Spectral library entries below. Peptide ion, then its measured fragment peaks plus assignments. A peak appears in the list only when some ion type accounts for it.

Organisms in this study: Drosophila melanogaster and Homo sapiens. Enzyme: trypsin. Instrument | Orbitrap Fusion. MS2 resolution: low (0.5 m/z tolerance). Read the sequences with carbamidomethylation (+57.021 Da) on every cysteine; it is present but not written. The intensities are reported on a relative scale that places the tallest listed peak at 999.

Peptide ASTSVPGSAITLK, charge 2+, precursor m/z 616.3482
```
129.1 116 <y1-H2O>
147.1 62 <y1>
159.1 88 <b2>
242.1 84 <b3-H2O>
260.2 30 <y2>
329.1 149 <b4-H2O>
347.1 37 <b4>
361.2 93 <y3>
393.6 114 <y8^2+>
418.2 50 <a5>
428.2 93 <b5-H2O>
474.2 33 <y4>
689.3 63 <y7>
768.3 34 <y8-H2O>
786.4 999 <y8>
787.3 342 <y8 13C>
885.4 49 <y9>
```
Confidence in the match: very high

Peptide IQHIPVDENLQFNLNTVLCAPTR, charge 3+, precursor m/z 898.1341
```
120.1 276 <imm(F)>
175.1 300 <y1>
362.1 363 <b3-NH3>
373.2 369 <y3>
379.1 679 <b3>
402.1 375 <b7^2+>
444.1 533 <y4>
492.2 720 <b4>
523.9 221 <b9^2+>
580.5 332 <b10^2+>
604.3 758 <y5>
717.3 999 <y6>
718.3 473 <y6 13C>
816.3 310 <y7>
892.0 810 <parent-H2O^3+>
917.4 571 <y8>
918.3 313 <y8 13C>
1031.4 789 <y9>
1032.4 404 <y9 13C>
1046.4 242 <b9>
```
Confidence in the match: very high